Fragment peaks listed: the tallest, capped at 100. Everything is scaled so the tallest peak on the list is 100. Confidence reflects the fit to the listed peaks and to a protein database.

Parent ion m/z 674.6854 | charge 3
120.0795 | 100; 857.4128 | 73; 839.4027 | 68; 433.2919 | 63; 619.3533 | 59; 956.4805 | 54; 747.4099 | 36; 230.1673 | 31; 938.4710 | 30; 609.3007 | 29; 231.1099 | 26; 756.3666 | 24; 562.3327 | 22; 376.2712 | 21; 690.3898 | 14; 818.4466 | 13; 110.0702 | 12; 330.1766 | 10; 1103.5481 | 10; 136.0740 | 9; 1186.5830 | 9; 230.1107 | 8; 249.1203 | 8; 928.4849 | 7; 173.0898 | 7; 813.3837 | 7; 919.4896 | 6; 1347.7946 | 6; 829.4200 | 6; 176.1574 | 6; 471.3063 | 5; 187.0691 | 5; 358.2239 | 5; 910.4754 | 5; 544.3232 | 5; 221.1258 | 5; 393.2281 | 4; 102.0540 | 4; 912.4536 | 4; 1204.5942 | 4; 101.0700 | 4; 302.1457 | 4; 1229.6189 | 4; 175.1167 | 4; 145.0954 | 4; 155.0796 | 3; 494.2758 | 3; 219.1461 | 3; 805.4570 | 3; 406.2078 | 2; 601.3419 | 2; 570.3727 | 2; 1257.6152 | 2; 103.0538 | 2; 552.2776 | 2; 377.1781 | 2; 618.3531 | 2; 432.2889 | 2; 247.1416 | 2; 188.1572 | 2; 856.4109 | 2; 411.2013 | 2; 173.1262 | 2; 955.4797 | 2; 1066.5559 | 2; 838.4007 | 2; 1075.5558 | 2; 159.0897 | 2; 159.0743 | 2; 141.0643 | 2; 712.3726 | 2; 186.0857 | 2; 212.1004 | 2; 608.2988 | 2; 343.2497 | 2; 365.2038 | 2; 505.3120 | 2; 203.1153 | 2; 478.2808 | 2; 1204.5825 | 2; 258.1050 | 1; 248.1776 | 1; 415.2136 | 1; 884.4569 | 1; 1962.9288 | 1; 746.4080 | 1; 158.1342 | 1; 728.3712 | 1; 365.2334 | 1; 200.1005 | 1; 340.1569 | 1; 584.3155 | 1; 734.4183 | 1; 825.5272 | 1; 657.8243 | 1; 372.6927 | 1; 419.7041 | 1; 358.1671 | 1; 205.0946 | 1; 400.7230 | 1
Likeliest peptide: [TMT6plex]-YTDFTVFTAGAGEGK[TMT6plex]
Estimated confidence: 0.99
Formula: C87[13C]8H142N18[15N]2O28
Monoisotopic mass: 2021.0512 Da
Error: -8.3 ppm
Protein match: Calponin-homology (CH) domain-containing protein (NEMVEDRAFT_v1g239614, A7RNL3)
Position in protein: 828-842
Protein's organism: Nematostella vectensis
Neutral mass: 2021.034 Da
Order taken from the database: none
Identified fragments:
  376.2712 y1
  433.2919 y2
  562.3327 y3
  619.3533 y4
  690.3898 y5
  747.4099 y6
  818.4466 y7
  919.4896 y8
  1066.5559 y9
  393.2281 b1
  494.2758 b2
  609.3007 b3
  756.3666 b4
  857.4128 b5
  956.4805 b6
  1103.5481 b7
  1204.5942 b8
  544.3232 y3-H2O
  601.3419 y4-H2O
  365.2038 y6-H2O++
  400.7230 y7-H2O++
  839.4027 b5-H2O
  938.4710 b6-H2O
  1186.5830 b8-H2O
  1257.6152 b9-H2O
  365.2334 a1
  728.3712 a4
  829.4200 a5
  928.4849 a6
  1075.5558 a7
  145.0954 int(TA-CO)
  155.0796 int(TA-H2O)
  159.0743 int(GE-CO)
  173.0898 int(TA)
  186.0857 int(GAG)
  187.0691 int(GE)
  200.1005 int(AGA)
  212.1004 int(TAG-H2O)
  219.1461 int(VF-CO)
  221.1258 int(FT-CO)
  230.1107 int(TAG)
  231.1099 int(FT-H2O)
  247.1416 int(VF)
  249.1203 int(FT)
  258.1050 int(AGE)
  377.1781 int(FTAG)
  102.0540 imm E
  120.0795 imm F
  136.0740 imm Y
  230.1673 cleaved tag

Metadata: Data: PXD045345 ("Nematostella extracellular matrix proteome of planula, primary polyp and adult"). The sample analysed here came from Nematostella vectensis. Conditions of this sample: material: decellularized mesoglea (extracellular matrix). The sample was digested using trypsin. Which instrument? Q Exactive.